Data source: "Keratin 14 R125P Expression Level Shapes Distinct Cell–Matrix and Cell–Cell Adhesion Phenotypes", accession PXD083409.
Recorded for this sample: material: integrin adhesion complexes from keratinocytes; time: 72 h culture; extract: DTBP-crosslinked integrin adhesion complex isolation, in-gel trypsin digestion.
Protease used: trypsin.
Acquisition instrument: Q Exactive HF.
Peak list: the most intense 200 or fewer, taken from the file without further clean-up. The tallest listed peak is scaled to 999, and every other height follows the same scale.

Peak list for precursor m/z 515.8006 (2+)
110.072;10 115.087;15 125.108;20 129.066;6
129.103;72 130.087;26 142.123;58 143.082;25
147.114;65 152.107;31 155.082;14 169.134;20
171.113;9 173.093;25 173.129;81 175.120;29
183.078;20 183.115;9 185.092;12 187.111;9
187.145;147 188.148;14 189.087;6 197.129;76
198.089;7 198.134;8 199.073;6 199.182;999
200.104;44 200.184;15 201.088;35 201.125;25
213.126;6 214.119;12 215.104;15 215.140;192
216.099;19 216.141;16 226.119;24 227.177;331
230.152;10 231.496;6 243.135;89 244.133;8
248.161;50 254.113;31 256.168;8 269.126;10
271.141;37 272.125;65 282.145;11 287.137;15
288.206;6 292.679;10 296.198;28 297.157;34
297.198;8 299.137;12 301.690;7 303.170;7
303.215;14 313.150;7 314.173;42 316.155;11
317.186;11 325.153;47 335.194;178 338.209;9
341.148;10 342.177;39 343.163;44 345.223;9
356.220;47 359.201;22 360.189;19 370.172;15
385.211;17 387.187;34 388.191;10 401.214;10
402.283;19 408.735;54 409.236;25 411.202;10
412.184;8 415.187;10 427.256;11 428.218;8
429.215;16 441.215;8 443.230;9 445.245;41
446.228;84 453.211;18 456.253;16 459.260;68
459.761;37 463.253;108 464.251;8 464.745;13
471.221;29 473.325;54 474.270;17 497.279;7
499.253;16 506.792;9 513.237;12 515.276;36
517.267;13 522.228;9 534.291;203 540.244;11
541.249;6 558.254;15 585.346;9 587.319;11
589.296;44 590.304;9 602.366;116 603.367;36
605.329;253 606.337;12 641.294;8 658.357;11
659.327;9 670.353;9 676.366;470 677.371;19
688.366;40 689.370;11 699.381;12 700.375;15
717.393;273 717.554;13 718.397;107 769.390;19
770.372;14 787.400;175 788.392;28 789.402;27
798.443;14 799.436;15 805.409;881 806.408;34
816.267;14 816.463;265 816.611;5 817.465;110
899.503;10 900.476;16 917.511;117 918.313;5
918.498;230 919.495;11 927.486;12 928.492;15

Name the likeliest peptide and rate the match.
* LTVDEAVRK (0.99)

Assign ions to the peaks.
- y(6), 717.393
- y(7), 816.463
- b(2), 215.140
- a(2), 187.145
- y(8), 917.511
- y(5), 602.366
- y(7) M+1, 817.465
- y(6) M+1, 718.397
- b(2)-H2O, 197.129
- y(1)-H2O, 129.103
- y(8)++, 459.260
- y(1), 147.114
- y(7)++, 408.735
- y(4), 473.325
- y(8)++ M+1, 459.761
- y(5) M+1, 603.367
- b(3)-H2O, 296.198
- y(1)-NH3, 130.087
- y(7)++ M+1, 409.236
- y(6)++, 359.201
- y(3), 402.283
- y(8)-NH3, 900.476
- b(2) M+1, 216.141
- y(7)-NH3, 799.436
- y(2), 303.215
- a(2) M+1, 188.148
- y(6)-H2O, 699.381
- internal-TVD, 316.155
- y(8)-H2O, 899.503
- y(5)-H2O++, 292.679
- internal-VDEA, 415.187
- p-H2O++, 506.792
- b(3)-H2O M+1, 297.198
- b(2)-H2O M+1, 198.134
- y(5)++, 301.690

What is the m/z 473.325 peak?
The ion y(4) gives the peak at m/z 473.325; it corresponds to the last 4 residues (AVRK), charge 1+.